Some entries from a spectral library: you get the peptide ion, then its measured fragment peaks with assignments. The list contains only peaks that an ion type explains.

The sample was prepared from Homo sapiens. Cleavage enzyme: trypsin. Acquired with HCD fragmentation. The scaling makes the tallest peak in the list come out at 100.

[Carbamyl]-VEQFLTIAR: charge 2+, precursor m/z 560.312
<peaks>
[573.372,100] <y5>
[720.440,99] <y6>
[120.081,83] <immonium F>
[115.087,80] <a1>
[460.289,77] <y4>
[143.081,63] <b1>
[977.539,55] <y8>
[258.109,47] <EQ internal>
[848.494,39] <y7>
[246.156,23] <y2>
[272.124,21] <b2>
[359.240,20] <y3>
[175.119,18] <y1>
[400.182,18] <b3>
[240.098,13] <EQ-H2O internal>
[244.128,13] <a2>
</peaks>
Reliability: 99%